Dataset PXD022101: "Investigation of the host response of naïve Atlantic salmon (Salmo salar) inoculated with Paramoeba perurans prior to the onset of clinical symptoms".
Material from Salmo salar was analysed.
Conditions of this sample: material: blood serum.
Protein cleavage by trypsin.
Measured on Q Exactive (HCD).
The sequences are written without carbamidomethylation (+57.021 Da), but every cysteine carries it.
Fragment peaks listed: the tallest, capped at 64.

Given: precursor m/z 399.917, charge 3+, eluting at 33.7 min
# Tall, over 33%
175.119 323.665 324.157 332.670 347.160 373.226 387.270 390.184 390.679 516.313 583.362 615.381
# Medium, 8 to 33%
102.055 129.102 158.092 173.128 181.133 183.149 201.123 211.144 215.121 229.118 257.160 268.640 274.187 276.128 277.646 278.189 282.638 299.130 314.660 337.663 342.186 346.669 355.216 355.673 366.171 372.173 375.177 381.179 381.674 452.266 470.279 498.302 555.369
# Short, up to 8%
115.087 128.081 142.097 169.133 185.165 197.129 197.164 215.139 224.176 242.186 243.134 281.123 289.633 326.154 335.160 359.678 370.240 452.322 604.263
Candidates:
- KLMPIVEIVR (99%)
Modifications: none
Backbone bonds with an ion: 8 of 9
Neutral mass: 1196.729 Da
Cleavage: one end was not made by the enzyme
Identified fragments:
ion	m/z
E immonium	102.055
y1-NH3+	158.092
y1+	175.119
b2-H2O+	224.176
b2+	242.186
y2-NH3+	257.160
y2+	274.187
int. LMP	342.186
b3-H2O+	355.216
y3-NH3+	370.240
b3+	373.226
y3+	387.270
b4-H2O+	452.266
b4+	470.279
y4-H2O+	498.302
y4+	516.313
a5+	555.369
b5+	583.362
y5+	615.381